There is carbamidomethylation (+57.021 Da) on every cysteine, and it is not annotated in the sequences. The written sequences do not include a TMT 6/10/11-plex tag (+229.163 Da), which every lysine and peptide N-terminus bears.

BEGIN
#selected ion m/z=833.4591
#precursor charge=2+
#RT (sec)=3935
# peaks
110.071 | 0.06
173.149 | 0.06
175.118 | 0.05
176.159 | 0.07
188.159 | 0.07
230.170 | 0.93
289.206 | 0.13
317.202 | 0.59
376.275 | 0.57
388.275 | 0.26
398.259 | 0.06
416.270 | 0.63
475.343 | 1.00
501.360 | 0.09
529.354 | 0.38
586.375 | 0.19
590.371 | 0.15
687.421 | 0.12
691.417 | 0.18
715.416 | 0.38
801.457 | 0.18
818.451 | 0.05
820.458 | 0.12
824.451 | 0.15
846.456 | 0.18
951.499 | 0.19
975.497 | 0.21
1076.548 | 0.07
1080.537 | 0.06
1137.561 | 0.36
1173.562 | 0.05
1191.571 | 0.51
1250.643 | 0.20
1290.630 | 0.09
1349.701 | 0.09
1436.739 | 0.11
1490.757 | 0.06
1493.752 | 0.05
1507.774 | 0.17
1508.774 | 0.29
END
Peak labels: 376.275 [y1], 475.343 [y2], 590.371 [y3], 691.417 [y4], 820.458 [y5], 951.499 [y6], 1080.537 [y7], 1137.561 [y8], 1250.643 [y9], 1349.701 [y10], 317.202 [b1], 416.270 [b2], 529.354 [b3], 586.375 [b4], 715.416 [b5], 846.456 [b6], 975.497 [b7], 1076.548 [b8], 1191.571 [b9], 1290.630 [b10], 398.259 [b2-H2O], 1173.562 [b9-H2O], 289.206 [a1], 388.275 [a2], 501.360 [a3], 687.421 [a5], 824.451 [precursor-H2O++], 230.170 [cleaved tag]
What it could be:
1. SVLGEMETDVK (99%)
Mods: only the fixed ones
Chemical formula: C66[13C]8H126N14[15N]2O24S
Precursor error: -1.5 ppm
Explained intensity: 87%
Protein: Cullin-7 (Cul7, Q8VE73)
Protein positions: 103-113
Neutral mass: 1664.904 Da
Order taken from the database: none

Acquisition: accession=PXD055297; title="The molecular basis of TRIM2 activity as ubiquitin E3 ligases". The study's record names Homo sapiens and Mus musculus. Sample details: method: TMT isobaric labelling, high pH reversed-phase fractionation, nanoLC-MS/MS DDA; fraction: fraction 10. Protein cleavage by trypsin. Fragmentation = HCD.